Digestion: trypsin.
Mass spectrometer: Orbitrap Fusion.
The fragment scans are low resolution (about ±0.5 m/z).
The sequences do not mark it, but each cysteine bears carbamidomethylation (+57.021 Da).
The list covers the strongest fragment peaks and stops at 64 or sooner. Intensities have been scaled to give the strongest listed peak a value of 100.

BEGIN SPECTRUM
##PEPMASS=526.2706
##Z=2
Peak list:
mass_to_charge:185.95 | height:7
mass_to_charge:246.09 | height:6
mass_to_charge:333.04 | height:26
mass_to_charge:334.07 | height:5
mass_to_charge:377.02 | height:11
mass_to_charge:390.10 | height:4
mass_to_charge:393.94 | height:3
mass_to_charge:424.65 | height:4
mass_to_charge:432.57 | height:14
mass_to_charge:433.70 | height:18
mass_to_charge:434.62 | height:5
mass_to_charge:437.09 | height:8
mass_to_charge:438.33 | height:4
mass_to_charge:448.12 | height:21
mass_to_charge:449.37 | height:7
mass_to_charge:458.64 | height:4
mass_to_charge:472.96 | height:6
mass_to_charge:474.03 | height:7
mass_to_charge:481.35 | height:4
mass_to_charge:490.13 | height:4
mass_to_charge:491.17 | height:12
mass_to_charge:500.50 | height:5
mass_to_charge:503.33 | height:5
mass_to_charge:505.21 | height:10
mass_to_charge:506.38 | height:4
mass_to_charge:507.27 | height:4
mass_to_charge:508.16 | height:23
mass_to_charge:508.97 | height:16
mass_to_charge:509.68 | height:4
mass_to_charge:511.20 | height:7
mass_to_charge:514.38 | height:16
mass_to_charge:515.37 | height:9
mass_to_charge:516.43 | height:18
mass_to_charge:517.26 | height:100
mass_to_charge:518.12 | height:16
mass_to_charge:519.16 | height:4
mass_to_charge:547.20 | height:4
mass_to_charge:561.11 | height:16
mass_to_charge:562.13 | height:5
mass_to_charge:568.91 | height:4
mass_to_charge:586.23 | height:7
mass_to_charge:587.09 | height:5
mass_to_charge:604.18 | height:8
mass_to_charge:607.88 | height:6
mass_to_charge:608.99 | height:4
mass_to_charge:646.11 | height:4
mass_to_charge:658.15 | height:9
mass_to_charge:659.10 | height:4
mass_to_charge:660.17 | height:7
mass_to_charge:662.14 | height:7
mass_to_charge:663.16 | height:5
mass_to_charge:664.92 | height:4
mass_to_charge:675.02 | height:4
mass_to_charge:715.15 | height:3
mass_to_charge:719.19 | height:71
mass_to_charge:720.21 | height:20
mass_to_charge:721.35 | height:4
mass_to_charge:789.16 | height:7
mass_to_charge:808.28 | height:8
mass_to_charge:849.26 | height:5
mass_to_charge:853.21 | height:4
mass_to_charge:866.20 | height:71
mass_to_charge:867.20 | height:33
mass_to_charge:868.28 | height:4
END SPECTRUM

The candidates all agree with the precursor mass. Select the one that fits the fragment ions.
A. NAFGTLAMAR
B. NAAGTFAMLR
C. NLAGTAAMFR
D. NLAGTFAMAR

Candidate A: NAFGTLAMAR.

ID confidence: 0.99
Assigned peaks:
| m/z | ion |
|---|---|
| 517.26 | p-18^2 |
| 866.20 | y(8) |
| 719.19 | y(7) |
| 867.20 | y(8) M+1 |
| 333.04 | b(3) |
| 448.12 | y(4) |
| 720.21 | y(7) M+1 |
| 433.70 | y(8)^2 |
| 561.11 | y(5) |
| 491.17 | b(5) |
| 377.02 | y(3) |
| 658.15 | b(7)-17 |
| 604.18 | b(6) |
| 586.23 | b(6)-18 |
| 789.16 | b(8)-17 |
| 662.14 | y(6) |
| 185.95 | b(2) |
| 474.03 | b(5)-17 |
| 246.09 | y(2) |
| 562.13 | y(5) M+1 |
| 390.10 | b(4) |
| 659.10 | b(7)-17 M+1 |